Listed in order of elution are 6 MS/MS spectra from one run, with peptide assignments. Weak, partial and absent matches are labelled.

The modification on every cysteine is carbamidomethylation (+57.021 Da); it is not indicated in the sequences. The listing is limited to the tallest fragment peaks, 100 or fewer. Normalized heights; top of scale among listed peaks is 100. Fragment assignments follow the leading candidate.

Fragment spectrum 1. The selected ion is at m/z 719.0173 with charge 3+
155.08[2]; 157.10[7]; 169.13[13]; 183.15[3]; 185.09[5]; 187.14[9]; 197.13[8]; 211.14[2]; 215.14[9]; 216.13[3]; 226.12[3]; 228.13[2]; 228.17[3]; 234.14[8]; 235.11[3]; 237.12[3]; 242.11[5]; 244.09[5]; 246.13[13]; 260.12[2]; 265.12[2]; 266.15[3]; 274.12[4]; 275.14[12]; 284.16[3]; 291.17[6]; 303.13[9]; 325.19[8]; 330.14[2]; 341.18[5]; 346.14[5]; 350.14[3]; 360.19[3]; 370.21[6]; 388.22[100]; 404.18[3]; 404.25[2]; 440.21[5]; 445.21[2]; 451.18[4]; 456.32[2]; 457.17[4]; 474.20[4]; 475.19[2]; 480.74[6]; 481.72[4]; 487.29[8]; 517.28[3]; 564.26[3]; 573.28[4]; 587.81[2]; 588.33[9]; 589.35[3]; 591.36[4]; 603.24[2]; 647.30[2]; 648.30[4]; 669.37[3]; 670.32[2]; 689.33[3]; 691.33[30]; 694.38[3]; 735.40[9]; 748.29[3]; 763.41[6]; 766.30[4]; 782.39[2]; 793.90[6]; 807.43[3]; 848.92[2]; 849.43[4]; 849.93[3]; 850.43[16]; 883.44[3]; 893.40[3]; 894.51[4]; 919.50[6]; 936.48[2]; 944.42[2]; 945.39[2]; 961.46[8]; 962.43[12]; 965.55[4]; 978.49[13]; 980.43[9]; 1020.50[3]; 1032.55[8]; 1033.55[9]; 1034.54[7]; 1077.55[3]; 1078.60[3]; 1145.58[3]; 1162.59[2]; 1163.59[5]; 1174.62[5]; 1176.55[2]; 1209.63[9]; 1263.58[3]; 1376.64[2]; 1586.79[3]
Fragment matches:
234.14	y2
291.17	y3
388.22	y4
487.29	y5
588.33	y6
735.40	y7
850.43	y8
978.49	y9
1077.55	y10
1174.62	y11
587.81	y11++
215.14	b2
564.26	b5
893.40	b9
980.43	b10
1176.55	b12
216.13	y2-H2O
370.21	y4-H2O
961.46	y9-NH3
480.74	y9-H2O++
197.13	b2-H2O
360.19	b3-H2O
647.30	b6-H2O
962.43	b10-H2O
187.14	a2
155.08	int PG
157.10	int SP-CO
185.09	int SP
228.13	int VQ
237.12	int TY-CO
242.11	int PGS
244.09	int QD
265.12	int TY
266.15	int SPV-H2O
284.16	int SPV
325.19	int PVQ
330.14	int TGGN
341.18	int VPGS
350.14	int YGE
451.18	int TYGE
Candidate: ITYGETGGNSPVQDFTVPGSK via the M+1 peak
Posterior probability: 99%
Could also be: -
Mods: none
Calculated monoisotopic mass: 2153.0277 Da

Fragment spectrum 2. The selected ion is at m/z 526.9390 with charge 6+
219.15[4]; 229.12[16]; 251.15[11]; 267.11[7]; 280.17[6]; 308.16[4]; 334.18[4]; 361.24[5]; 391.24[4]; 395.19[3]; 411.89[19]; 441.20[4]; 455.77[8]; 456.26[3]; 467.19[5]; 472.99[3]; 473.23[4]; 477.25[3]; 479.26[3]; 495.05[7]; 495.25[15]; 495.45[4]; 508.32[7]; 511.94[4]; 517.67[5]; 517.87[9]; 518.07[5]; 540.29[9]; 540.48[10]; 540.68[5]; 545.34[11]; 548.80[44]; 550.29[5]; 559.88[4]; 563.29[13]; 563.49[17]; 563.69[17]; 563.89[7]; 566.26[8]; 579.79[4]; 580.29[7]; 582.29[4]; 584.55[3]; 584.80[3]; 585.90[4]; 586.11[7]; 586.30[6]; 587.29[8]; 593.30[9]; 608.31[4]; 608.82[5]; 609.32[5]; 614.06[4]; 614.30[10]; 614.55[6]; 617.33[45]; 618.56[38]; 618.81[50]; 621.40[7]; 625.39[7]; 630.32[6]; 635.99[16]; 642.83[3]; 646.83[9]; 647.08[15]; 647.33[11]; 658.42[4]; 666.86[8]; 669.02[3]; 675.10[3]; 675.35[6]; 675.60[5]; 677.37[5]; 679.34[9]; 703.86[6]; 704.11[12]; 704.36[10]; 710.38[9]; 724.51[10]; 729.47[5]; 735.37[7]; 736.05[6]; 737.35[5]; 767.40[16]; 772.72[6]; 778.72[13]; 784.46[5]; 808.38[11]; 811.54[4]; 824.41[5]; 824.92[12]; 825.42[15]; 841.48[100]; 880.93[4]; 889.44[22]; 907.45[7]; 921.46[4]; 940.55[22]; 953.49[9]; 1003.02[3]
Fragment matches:
391.24	y6++
455.77	y7++
548.80	y8++
617.33	y9++
411.89	y9+++
666.86	y10++
710.38	y11++
767.40	y12++
511.94	y12+++
824.92	y13++
550.29	y13+++
889.44	y14++
593.30	y14+++
953.49	y15++
635.99	y15+++
1003.02	y16++
669.02	y16+++
778.72	y19+++
824.41	y20+++
540.29	y8-NH3++
608.82	y9-NH3++
880.93	y14-NH3++
441.20	b4-H2O
467.19	int HEEA
479.26	int DLLH
609.32	y9-NH3++ isotope
825.42	y13++ isotope
Candidate: ETLDLLHEEAVKEDNSVHWERPQKPR via the M+1 peak
Posterior probability: 99%
Could also be: -
Mods: none
Calculated monoisotopic mass: 3154.5796 Da

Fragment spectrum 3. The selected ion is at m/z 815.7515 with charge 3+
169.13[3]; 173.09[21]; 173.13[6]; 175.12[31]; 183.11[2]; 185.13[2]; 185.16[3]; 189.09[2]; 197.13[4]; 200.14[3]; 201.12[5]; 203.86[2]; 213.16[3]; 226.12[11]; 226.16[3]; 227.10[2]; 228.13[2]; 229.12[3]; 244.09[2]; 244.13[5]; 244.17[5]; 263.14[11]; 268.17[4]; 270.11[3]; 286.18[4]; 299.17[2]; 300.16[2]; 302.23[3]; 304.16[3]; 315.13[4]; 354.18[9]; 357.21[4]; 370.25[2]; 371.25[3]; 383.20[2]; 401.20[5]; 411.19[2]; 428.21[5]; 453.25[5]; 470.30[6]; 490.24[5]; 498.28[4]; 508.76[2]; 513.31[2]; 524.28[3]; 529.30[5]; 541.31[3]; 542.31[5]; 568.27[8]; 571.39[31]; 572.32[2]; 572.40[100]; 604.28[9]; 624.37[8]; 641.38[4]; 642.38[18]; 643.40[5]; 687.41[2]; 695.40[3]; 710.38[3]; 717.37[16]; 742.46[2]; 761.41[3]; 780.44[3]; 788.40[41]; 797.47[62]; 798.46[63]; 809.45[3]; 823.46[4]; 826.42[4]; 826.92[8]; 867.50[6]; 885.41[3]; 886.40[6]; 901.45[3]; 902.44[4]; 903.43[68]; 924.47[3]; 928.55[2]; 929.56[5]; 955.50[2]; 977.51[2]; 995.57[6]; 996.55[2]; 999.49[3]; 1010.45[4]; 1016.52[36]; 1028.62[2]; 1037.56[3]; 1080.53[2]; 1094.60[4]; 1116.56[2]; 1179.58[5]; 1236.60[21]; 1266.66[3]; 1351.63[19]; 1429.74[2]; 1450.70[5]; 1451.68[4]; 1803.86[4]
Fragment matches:
175.12	y1
304.16	y2
490.24	y3
604.28	y4
717.37	y5
788.40	y6
903.43	y7
1016.52	y8
508.76	y8++
1179.58	y9
1236.60	y10
1351.63	y11
1450.70	y12
1803.86	y15
902.44	y15++
1080.53	y18++
173.09	b2
286.18	b3
401.20	b4
529.30	b5
642.38	b6
867.50	b8
995.57	b9
498.28	b9++
1266.66	b12
1429.74	b13
885.41	y7-H2O
886.40	y7-NH3
999.49	y8-NH3
268.17	b3-H2O
383.20	b4-H2O
624.37	b6-H2O
185.13	int AL
200.14	int QV-CO
201.12	int LD-CO
226.12	int PQ
228.13	int QV
229.12	int LD
244.13	int DK
299.17	int ALN
300.16	int ALD
354.18	int PQQ
357.21	int LDK
453.25	int PQQV
470.30	int LDKL
568.27	int PQQVD
Candidate: TALDKLPQQVDGYLN[+0.9840]ALNWER
Posterior probability: 99%
Could also be: -
Mods: deamidation on N15
Calculated monoisotopic mass: 2444.2336 Da

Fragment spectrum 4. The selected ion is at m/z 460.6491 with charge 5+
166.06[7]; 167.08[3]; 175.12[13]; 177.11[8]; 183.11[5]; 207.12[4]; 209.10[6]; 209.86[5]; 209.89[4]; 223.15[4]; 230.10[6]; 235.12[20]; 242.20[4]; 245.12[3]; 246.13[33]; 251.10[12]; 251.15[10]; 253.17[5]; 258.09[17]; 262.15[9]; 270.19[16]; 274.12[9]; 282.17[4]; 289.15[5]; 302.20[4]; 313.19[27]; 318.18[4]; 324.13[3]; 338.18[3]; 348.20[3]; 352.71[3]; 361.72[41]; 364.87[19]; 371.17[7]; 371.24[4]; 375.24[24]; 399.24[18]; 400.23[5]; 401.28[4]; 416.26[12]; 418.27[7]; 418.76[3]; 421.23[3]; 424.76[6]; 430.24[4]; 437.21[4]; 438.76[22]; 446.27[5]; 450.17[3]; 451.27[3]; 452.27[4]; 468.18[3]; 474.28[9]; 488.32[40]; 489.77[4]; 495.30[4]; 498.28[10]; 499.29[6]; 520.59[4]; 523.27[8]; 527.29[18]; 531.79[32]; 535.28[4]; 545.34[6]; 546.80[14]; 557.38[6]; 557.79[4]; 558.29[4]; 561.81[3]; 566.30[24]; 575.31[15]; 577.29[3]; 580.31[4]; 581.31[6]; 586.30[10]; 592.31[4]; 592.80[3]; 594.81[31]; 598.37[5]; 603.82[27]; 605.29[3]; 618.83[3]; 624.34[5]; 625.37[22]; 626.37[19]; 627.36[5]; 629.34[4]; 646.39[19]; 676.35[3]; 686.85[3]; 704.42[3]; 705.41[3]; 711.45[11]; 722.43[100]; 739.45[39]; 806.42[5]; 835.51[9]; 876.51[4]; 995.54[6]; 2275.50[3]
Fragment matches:
175.12	y1
262.15	y2
375.24	y3
488.32	y4
625.37	y5
313.19	y5++
722.43	y6
361.72	y6++
835.51	y7
418.27	y7++
995.54	y8
498.28	y8++
546.80	y9++
364.87	y9+++
618.83	y11++
676.35	y12++
520.59	y14+++
558.29	y15+++
270.19	b2
399.24	b3
527.29	b4
626.37	b5
739.45	b6
876.51	b7
438.76	b7++
474.28	b8++
531.79	b9++
575.31	b10++
603.82	b11++
245.12	y2-NH3
704.42	y6-H2O
705.41	y6-NH3
352.71	y6-H2O++
489.77	y8-NH3++
253.17	b2-NH3
430.24	b7-NH3++
523.27	b9-NH3++
566.30	b10-H2O++
594.81	b11-H2O++
242.20	a2
371.24	a3
598.37	a5
711.45	a6
207.12	int PH-CO
209.10	int HA
223.15	int LH-CO
230.10	int PC-CO
235.12	int PH
246.13	int CL-CO
251.15	int LH
258.09	int PC
274.12	int CL
324.13	int HAD
348.20	int LPH
371.17	int PCL
437.21	int LHAD
451.27	int HLLS
Candidate: RLEQVLHADSGPCLPHLLSR via the M+1 peak
Posterior probability: 99%
Could also be: -
Mods: only the fixed ones
Calculated monoisotopic mass: 2297.2063 Da

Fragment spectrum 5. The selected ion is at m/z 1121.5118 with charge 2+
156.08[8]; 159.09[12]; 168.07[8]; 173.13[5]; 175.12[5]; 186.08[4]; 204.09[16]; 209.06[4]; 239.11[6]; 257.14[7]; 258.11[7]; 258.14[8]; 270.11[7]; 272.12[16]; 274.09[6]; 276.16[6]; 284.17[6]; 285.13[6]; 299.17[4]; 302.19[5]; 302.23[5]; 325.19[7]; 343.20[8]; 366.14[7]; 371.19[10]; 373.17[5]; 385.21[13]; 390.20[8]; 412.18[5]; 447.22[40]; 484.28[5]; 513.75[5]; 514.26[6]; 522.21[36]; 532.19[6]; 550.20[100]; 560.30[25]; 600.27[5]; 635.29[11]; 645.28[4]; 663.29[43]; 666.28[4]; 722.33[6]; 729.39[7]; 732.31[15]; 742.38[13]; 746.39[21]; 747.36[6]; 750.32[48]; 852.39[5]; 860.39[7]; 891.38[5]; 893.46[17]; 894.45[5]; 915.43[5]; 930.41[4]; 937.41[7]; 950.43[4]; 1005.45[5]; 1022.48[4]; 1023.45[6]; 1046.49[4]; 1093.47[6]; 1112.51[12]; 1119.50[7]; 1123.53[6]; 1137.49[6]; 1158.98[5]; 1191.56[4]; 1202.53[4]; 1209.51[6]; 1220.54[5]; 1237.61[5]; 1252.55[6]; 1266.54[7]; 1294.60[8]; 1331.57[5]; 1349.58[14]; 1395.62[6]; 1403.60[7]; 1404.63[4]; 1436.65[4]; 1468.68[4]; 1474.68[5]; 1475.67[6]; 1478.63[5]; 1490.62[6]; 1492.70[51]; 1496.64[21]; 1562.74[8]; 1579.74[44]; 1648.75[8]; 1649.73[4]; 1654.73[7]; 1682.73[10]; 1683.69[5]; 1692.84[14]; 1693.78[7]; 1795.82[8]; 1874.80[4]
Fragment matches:
276.16	y2
390.20	y3
447.22	y4
560.30	y5
746.39	y6
893.46	y7
1022.48	y8
1123.53	y9
1237.61	y10
1294.60	y11
1492.70	y13
1579.74	y14
1692.84	y15
915.43	y16++
209.06	b2
550.20	b5
663.29	b6
750.32	b7
1005.45	b10
1119.50	b11
1220.54	b12
1349.58	b13
1496.64	b14
1682.73	b15
1795.82	b16
258.14	y2-H2O
373.17	y3-NH3
1474.68	y13-H2O
1475.67	y13-NH3
1562.74	y14-NH3
532.19	b5-H2O
645.28	b6-H2O
732.31	b7-H2O
930.41	b9-H2O
1202.53	b12-H2O
1331.57	b13-H2O
666.28	b13-H2O++
1478.63	b14-H2O
522.21	a5
635.29	a6
722.33	a7
1654.73	a15
1112.51	parent-H2O++
600.27	int PTGNTE
159.09	imm. W
Candidate: EGFGHLSPTGNTEFWLGNEK with a sodium ion in place of a proton (+21.982 Da) (unlocalised)
Posterior probability: 90%
Could also be: -

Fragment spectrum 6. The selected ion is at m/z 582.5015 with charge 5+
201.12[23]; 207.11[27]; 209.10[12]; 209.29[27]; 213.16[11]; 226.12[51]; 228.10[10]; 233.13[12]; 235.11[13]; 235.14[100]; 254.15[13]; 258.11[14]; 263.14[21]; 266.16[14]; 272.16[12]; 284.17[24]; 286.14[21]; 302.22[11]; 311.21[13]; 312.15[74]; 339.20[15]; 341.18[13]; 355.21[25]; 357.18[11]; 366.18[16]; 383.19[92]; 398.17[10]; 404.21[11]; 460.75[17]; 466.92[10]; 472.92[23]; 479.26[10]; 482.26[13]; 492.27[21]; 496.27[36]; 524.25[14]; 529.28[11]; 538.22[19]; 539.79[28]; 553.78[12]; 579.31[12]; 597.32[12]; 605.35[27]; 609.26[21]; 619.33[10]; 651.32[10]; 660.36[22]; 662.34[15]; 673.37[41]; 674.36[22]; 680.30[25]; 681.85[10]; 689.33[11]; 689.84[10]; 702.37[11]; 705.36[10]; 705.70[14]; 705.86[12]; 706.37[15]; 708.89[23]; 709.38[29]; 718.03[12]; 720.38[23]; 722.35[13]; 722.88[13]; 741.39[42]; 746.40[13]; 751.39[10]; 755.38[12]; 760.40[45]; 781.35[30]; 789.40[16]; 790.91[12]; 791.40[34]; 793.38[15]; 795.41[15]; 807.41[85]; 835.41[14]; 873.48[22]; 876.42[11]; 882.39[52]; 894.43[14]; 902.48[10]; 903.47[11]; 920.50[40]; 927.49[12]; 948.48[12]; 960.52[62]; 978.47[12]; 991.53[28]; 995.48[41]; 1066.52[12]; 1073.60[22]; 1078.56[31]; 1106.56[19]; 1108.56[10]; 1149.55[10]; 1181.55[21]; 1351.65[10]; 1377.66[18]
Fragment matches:
284.17	y2
355.21	y3
492.27	y4
605.35	y5
720.38	y6
807.41	y7
404.21	y7++
920.50	y8
460.75	y8++
991.53	y9
496.27	y9++
1106.56	y10
553.78	y10++
674.36	y13++
722.88	y14++
482.26	y14+++
746.40	y22+++
286.14	b3
357.18	b4
1351.65	b14
266.16	y2-H2O
702.37	y6-H2O
789.40	y7-H2O
902.48	y8-H2O
903.47	y8-NH3
226.12	int PGA
254.15	int ALS-H2O
258.11	int ADA
272.16	int ALS
339.20	int LPGA
366.18	int HLD
383.19	int DLPG
Candidate: VADALTTAAGHLDDLPGALS[+27.9949]ALSDLHAHK
Posterior probability: 55%
Could also be: VADALT[+27.9949]TAAGHLDDLPGALSALSDLHAHK, probability 10%; VADALTT[+27.9949]AAGHLDDLPGALSALSDLHAHK, probability 10%; none of these, probability 25%
Too few site-determining ions to place the modification firmly.

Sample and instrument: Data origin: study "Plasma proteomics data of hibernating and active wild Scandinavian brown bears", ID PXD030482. Sample organism: Ursus arctos arctos. Sample details: material: blood plasma (EDTA); extract: 50K MWCO filter permeate. The digesting enzyme was trypsin. The mass spectrometer used was Q Exactive HF, with HCD as the fragmentation method.